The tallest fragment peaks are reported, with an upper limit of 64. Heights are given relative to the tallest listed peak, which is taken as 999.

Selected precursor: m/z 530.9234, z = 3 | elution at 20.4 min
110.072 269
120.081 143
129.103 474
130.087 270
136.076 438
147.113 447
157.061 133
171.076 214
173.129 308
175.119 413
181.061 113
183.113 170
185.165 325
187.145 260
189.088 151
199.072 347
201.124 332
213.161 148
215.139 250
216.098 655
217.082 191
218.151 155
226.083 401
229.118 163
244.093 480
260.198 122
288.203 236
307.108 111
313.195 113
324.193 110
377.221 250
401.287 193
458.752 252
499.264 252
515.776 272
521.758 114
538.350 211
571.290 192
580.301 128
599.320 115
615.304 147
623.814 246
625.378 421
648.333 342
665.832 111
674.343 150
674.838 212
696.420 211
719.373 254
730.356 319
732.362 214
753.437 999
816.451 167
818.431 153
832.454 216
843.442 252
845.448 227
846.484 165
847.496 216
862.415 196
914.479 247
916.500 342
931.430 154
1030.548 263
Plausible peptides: {"NETSENYGASHILR": "99%"}
Modified residues: none
Monoisotopic mass: 1589.7434 Da
Mass error: +3.1 ppm
Share of listed intensity explained: 53%
Bonds covered: 12 of 13
Neutral mass: 1589.748 Da
Order not fixed by the main ion series: N1-E2
Peak labels:
110.072 269 immonium H
120.081 143 ?
129.103 474 ?
130.087 270 ?
136.076 438 immonium Y
147.113 447 ?
157.061 133 ?
171.076 214 int TS-H2O
173.129 308 ?
175.119 413 y1
181.061 113 ?
183.113 170 ?
185.165 325 ?
187.145 260 ?
189.088 151 int TS
199.072 347 int SE-H2O
201.124 332 ?
213.161 148 ?
215.139 250 ?
216.098 655 a2
217.082 191 int SE
218.151 155 ?
226.083 401 b2-H2O
229.118 163 ?
244.093 480 b2
260.198 122 ?
288.203 236 y2
307.108 111 ?
313.195 113 y5^2
324.193 110 ?
377.221 250 y7^2
401.287 193 y3
458.752 252 y8^2
499.264 252 ?
515.776 272 y9^2
521.758 114 ?
538.350 211 y4
571.290 192 y10-H2O^2
580.301 128 y10^2
599.320 115 ?
615.304 147 y11-NH3^2
623.814 246 y11^2
625.378 421 y5
648.333 342 ?
665.832 111 y12-NH3^2
674.343 150 y12^2
674.838 212 ?
696.420 211 y6
719.373 254 ?
730.356 319 y13-NH3^2
732.362 214 ?
753.437 999 y7
816.451 167 ?
818.431 153 ?
832.454 216 ?
843.442 252 ?
845.448 227 ?
846.484 165 ?
847.496 216 ?
862.415 196 ?
914.479 247 ?
916.500 342 y8
931.430 154 ?
1030.548 263 y9

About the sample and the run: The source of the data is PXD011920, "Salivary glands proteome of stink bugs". Sample conditions: material: salivary glands (mature females); extract: soluble protein, trypsin digest. The proteins had been digested by trypsin. Measurements were performed with Q Exactive Plus as the instrument.